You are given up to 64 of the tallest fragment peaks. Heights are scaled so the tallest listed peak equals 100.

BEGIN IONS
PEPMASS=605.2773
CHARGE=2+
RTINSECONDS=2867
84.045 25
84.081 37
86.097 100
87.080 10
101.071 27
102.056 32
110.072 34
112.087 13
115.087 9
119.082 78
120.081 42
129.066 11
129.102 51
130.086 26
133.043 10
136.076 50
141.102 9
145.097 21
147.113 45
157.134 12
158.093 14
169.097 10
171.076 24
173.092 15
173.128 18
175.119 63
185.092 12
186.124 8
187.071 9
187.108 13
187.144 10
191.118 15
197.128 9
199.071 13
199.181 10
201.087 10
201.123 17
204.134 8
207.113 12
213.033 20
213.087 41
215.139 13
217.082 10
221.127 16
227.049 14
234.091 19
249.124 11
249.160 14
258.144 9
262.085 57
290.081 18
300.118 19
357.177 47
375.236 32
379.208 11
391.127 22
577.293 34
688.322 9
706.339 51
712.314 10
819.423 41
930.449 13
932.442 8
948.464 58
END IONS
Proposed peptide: TC[+57.0215]ELESDSIR
Estimated probability: 0.99
Modified residues: carbamidomethylation on C2
Precursor error: +4.7 ppm
Bond coverage: 6 of 9
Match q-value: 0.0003
Protein match: EGF-like domain-containing protein (C09F9.2, O62055)
Location: 216-225
Protein's organism: Caenorhabditis elegans
Precursor neutral mass: 1208.540 Da
Interpreted peaks: imm E-H2O = 84.045; imm L/I = 86.097; imm E = 102.056; imm R-NH3 = 112.087; imm C(cam) = 133.043; y1-NH3 = 158.093; y1 = 175.119; a2 = 234.091; b2 = 262.085; y3 = 375.236; b3 = 391.127; y5 = 577.293; y6-H2O = 688.322; y6 = 706.339; y7 = 819.423; y8-H2O = 930.449; y8 = 948.464

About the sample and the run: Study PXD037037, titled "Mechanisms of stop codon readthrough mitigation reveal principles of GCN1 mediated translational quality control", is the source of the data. Species in the dataset: Caenorhabditis elegans and Homo sapiens. The sample was digested using trypsin. Acquired on Q Exactive HF with HCD.